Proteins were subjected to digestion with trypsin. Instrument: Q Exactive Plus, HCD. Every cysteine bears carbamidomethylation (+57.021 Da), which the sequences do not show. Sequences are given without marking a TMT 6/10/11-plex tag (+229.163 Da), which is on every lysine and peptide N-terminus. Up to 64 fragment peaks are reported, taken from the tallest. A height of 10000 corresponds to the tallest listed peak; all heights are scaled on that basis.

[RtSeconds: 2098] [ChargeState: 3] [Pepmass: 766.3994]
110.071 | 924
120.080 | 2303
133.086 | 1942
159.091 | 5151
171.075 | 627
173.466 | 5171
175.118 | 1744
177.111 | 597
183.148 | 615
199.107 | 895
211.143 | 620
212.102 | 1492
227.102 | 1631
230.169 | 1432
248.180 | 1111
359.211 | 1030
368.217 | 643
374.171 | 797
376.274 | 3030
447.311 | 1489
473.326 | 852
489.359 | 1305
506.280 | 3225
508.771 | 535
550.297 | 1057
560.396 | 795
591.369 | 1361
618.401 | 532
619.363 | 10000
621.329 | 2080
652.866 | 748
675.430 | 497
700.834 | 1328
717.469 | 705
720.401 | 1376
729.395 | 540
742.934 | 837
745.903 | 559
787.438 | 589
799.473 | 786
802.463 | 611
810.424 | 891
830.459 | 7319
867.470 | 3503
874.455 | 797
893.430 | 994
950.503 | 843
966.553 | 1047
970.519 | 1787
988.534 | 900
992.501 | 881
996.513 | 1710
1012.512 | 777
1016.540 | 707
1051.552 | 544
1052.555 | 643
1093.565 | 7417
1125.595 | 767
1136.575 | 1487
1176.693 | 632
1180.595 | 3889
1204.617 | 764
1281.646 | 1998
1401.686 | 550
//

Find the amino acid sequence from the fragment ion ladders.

The precursor is at m/z 766.3994, its charge is 3+, and its neutral mass is 2296.176 Da.

y ions read from the C-terminal end; the starting point is water plus a proton (19.018):
y1 175.118: +156.100 = R
y ion 550.297: +375.179 = residues not identified by this step
y ion 621.329: +71.032 = A
y ion 720.401: +99.072 = V
y ion 867.470: +147.069 = F
y ion 996.513: +129.043 = E
y ion 1093.565: +97.052 = P
y ion 1180.595: +87.030 = S
y ion 1281.646: +101.051 = T
Spacing between the final y ion and MH+: 1015.54 = residues not identified by this step

The b series goes from the N-terminus, and its starting value is a proton (1.007):
b1 359.211: +358.204 = E with the terminal +229.16
b2 506.280: +147.069 = F
b3 619.363: +113.083 = L/I
b5 830.459: +211.096 = a gap that could be N + P
b6 1016.540: +186.081 = W
b8 1204.617: +188.077 = a gap that could be G + M, or S + T

Putting the steps together: EFL{211.096}WTSPEFVA{375.179}R. This is not a full sequence. Each L may be isoleucine.

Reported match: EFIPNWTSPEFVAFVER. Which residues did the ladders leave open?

- PN: calculated 211.096, observed 211.096
- FVE: calculated 375.179, observed 375.179
Total: 2296.173 Da calculated, 2296.176 Da from the precursor.

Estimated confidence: confident, 99%
Assignments:
| m/z | ion |
|---|---|
| 175.118 | y1 |
| 550.297 | y4 |
| 621.329 | y5 |
| 720.401 | y6 |
| 867.470 | y7 |
| 996.513 | y8 |
| 1093.565 | y9 |
| 1180.595 | y10 |
| 1281.646 | y11 |
| 359.211 | b1 |
| 506.280 | b2 |
| 619.363 | b3 |
| 830.459 | b5 |
| 1016.540 | b6 |
| 1204.617 | b8 |
| 591.369 | a3 |
| 802.463 | a5 |
| 183.148 | int(IP-CO) |
| 199.107 | int(PE-CO) |
| 211.143 | int(IP) |
| 212.102 | int(PN) |
| 227.102 | int(PE) |
| 374.171 | int(PEF) |
| 120.080 | imm F |
| 159.091 | imm W |
| 230.169 | intact tag |